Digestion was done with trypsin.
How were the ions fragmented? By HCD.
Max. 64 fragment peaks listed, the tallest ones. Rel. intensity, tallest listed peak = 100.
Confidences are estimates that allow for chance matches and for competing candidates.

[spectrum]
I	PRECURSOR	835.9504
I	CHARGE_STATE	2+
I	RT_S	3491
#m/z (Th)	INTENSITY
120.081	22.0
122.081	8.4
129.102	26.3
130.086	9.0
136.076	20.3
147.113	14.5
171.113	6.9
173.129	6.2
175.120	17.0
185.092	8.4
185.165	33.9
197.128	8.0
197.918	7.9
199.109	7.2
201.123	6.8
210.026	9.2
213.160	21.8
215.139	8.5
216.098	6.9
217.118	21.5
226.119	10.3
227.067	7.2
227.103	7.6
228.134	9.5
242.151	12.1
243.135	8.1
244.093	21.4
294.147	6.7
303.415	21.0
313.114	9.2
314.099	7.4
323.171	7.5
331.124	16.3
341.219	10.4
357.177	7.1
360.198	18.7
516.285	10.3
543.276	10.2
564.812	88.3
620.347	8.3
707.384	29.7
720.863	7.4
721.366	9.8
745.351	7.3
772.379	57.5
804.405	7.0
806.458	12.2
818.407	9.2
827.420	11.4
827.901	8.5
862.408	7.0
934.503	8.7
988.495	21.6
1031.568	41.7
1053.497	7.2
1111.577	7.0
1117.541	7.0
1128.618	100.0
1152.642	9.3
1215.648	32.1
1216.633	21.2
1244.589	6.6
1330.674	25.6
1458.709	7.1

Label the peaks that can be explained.
y(1) 175.120 | y(3) 360.198 | y(5) 620.347 | y(6) 707.384 | y(7) 806.458 | y(8) 934.503 | y(9) 1031.568 | y(9)++ 516.285 | y(10) 1128.618 | y(10)++ 564.812 | y(11) 1215.648 | y(12) 1330.674 | b(2) 213.160 | b(3) 341.219 | b(5) 543.276 | y(10)-NH3 1111.577 | y(13)-H2O++ 720.863 | y(13)-NH3++ 721.366 | a(2) 185.165 | internal IG 171.113 | internal SP 185.092 | internal QD-CO 216.098 | internal PQ 226.119 | internal QV 228.134 | internal IQ 242.151 | internal QD 244.093 | internal QDS-H2O 313.114 | internal PPQ 323.171 | internal QDS 331.124 | internal IQD 357.177 | imm. F 120.081

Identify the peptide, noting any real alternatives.
1) VIQDSPPQVSFIGQR, high, 99%